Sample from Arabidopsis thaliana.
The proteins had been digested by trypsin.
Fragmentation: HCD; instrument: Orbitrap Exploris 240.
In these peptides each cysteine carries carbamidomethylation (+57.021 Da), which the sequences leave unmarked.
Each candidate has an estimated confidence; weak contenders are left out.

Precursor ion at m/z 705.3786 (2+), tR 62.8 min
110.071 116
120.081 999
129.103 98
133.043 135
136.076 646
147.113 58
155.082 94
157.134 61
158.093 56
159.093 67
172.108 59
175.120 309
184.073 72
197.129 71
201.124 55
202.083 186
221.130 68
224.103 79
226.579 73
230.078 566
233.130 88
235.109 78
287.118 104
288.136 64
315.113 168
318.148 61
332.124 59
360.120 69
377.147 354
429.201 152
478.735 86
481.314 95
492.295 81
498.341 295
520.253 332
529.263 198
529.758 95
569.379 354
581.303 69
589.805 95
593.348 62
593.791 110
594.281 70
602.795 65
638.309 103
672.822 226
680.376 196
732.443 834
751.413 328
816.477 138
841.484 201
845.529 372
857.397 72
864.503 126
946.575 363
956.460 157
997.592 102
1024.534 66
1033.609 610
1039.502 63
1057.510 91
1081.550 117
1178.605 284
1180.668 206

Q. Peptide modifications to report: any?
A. No modifications to list.

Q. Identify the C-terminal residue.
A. Residue: arginine (R).

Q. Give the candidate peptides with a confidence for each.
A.
- NDFSTLYAPLIR	99%

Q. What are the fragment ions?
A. 175.120 y1 | 498.341 y4 | 569.379 y5 | 732.443 y6 | 845.529 y7 | 946.575 y8 | 1033.609 y9 | 1180.668 y10 | 230.078 b2 | 377.147 b3 | 158.093 y1-NH3 | 481.314 y4-NH3 | 360.120 b3-NH3 | 202.083 a2 | 235.109 FS internal | 120.081 immonium F | 136.076 immonium Y

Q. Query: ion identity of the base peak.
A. The peak at m/z 120.081 comes from immonium F, that is, the immonium ion of phenylalanine.